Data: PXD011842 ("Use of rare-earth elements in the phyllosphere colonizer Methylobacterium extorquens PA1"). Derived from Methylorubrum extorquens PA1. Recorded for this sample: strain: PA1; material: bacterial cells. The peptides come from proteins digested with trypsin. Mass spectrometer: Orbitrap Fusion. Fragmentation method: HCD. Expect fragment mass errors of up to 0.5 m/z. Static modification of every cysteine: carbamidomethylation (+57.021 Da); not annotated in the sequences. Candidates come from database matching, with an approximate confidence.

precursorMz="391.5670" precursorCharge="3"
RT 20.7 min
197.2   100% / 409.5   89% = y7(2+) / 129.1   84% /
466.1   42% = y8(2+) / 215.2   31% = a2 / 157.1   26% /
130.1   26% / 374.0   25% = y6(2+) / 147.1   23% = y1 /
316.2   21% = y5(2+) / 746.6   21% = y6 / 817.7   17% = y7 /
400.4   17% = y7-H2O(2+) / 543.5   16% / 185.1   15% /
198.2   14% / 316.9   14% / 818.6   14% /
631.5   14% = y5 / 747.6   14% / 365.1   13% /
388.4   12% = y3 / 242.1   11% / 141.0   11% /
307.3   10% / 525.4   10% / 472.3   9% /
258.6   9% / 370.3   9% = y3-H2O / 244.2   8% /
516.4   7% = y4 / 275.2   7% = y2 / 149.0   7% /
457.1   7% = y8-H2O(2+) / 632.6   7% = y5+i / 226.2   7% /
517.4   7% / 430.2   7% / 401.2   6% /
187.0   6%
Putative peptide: EILADDKLKK (99%)
Mods: none
Formula: C52H93N13O17
Error: -1.8 ppm
From protein: DM2 domain-containing protein (BK022_22630, A0A1S1P1F2)
Residues: 79-88
Protein's organism: Methylorubrum extorquens